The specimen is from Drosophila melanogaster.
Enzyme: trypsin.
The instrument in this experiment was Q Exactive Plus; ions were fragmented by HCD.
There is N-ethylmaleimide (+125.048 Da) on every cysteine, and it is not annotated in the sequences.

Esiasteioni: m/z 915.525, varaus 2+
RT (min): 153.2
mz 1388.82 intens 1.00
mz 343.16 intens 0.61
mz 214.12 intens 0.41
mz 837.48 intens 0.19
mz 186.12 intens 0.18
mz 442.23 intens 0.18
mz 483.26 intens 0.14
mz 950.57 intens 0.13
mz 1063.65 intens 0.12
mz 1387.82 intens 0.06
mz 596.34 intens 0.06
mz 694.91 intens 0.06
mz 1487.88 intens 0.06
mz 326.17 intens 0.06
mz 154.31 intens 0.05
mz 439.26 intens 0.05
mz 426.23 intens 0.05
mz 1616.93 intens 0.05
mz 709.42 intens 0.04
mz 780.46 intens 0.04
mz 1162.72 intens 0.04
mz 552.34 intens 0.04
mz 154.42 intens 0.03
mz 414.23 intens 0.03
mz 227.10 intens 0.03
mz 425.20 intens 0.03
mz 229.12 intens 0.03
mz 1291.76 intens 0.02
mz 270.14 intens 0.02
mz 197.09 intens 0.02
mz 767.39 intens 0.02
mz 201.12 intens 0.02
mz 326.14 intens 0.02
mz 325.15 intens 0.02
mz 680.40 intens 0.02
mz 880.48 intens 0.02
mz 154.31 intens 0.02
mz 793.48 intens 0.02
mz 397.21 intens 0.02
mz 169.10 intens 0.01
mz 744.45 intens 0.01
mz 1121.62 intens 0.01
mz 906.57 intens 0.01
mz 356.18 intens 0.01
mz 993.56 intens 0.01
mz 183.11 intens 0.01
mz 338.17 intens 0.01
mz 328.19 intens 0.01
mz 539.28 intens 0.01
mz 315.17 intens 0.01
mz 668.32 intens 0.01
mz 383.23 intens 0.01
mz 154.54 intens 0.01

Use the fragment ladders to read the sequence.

The precursor at m/z 915.525 with charge 2+ has a neutral mass of 1829.035 Da.

Here is the y series, read from the C-terminus and starting from water plus a proton (19.018):
y ion 426.23: +407.21 = a stretch of undetermined residues
y ion 483.26: +57.03 = G
y ion 596.34: +113.08 = L/I
y ion 709.42: +113.08 = L/I
y ion 780.46: +71.04 = A
y ion 837.48: +57.02 = G
y ion 950.57: +113.09 = L/I
y ion 1063.65: +113.08 = L/I
y ion 1162.72: +99.07 = V
y ion 1291.76: +129.04 = E
y ion 1388.82: +97.06 = P
y ion 1487.88: +99.06 = V
y ion 1616.93: +129.05 = E
Between the last y ion and the whole peptide (MH+): 213.11 = a gap that may be G + R, or N + V (this step gives no order)

From a start of one proton (1.007), the b ions read from the N-terminal end:
b2 214.12: +213.11 = a gap that may be G + R, or N + V (this step gives no order)
b3 343.16: +129.04 = E
b4 442.23: +99.07 = V
b5 539.28: +97.05 = P
b6 668.32: +129.04 = E
b7 767.39: +99.07 = V
b8 880.48: +113.09 = L/I
b9 993.56: +113.08 = L/I
b ion 1121.62: +128.06 = a gap that may be Q, or A + G (this step gives no order)

Result: (213.11 Da)EVPEVLLGALLG(407.21 Da), incomplete where a mass is shown. L is written for L/I.

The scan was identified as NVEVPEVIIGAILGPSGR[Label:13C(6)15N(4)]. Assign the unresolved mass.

NV weighs 213.111, for the gap of 213.11.
PSGR[Label:13C(6)15N(4)] weighs 407.216, for the gap of 407.21.
Total: 1829.029 Da calculated, 1829.035 Da from the precursor.

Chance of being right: 0.99
What each peak is:
  186.12 a2
  197.09 b2-NH3
  201.12 int VE-CO
  214.12 b2
  227.10 int PE
  229.12 int VE
  315.17 a3
  325.15 b3-H2O
  326.14 b3-NH3
  326.17 int EVP
  328.19 int VEV
  343.16 b3
  414.23 a4
  425.20 b4-NH3
  426.23 y4
  439.26 int PEVI
  442.23 b4
  483.26 y5
  539.28 b5
  552.34 int PEVII
  596.34 y6
  668.32 b6
  694.91 y14²⁺
  709.42 y7
  744.45 y15²⁺
  767.39 b7
  780.46 y8
  837.48 y9
  880.48 b8
  950.57 y10
  993.56 b9
  1063.65 y11
  1121.62 b11
  1162.72 y12
  1291.76 y13
  1388.82 y14
  1487.88 y15
  1616.93 y16